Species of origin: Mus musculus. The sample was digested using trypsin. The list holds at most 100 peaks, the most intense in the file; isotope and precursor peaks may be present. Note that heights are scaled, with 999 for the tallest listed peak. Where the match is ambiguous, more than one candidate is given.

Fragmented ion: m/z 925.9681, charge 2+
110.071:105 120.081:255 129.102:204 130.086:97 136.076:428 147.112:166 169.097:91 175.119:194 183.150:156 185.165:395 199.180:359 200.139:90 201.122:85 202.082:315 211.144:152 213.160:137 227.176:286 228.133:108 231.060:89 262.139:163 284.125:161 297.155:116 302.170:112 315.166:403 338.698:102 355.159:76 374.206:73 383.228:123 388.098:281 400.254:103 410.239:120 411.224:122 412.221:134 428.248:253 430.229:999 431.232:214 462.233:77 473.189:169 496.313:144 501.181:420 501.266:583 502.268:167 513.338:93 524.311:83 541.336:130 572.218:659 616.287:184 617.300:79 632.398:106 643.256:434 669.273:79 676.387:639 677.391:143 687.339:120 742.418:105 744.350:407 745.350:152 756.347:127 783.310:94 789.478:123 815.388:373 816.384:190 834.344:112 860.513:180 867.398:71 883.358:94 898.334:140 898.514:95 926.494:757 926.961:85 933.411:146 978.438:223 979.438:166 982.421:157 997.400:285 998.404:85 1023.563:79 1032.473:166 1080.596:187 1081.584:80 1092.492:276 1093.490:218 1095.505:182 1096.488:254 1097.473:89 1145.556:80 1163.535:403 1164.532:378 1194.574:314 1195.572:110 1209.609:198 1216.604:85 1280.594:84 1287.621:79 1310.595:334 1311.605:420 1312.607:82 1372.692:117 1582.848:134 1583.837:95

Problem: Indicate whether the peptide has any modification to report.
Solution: Nope.

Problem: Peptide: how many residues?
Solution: The peptide is 18 residues long.

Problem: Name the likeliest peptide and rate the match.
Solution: {"LLSNLFANYAGADAPADK": "near certain, 99%"}

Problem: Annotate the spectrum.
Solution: 430.229 = y4, 501.266 = y5, 136.076 = Imm-Y, 1311.605 = y13 isotope, 744.350 = y8, 315.166 = y3-H2O, 1163.535 = y12, 1164.532 = y12 isotope, 815.388 = y9, 199.180 = a2, 1310.595 = y13, 227.176 = b2, 1092.492 = y11, 120.081 = Imm-F, 428.248 = b4, 978.438 = y10, 1093.490 = y11 isotope, 431.232 = y4 isotope, 129.102 = y1-H2O, 616.287 = y6, 502.268 = y5 isotope, 147.112 = y1, 979.438 = y10 isotope, 262.139 = y2, 284.125 = internal-DAP, 745.350 = y8 isotope, 412.221 = y4-H2O, 541.336 = b5, 411.224 = b4-NH3, 410.239 = b4-H2O, 687.339 = y7, 742.418 = b7-NH3, 400.254 = a4, 130.086 = y1-NH3, 513.338 = a5, 524.311 = b5-NH3, 1312.607 = y13 2nd isotope, 462.233 = internal-SNLF, 355.159 = internal-ADAP

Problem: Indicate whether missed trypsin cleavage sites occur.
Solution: No site was missed.

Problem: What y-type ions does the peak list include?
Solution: y1, y2, y4, y5, y6, y7, y8, y9, y10, y11, y12 and y13.

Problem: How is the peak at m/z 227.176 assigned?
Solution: Assignment for m/z 227.176: b2, i.e. the first 2 residues (LL), charge 1+.

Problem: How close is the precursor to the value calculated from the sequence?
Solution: The deviation from the calculated m/z of 925.9678 is +0.3 ppm.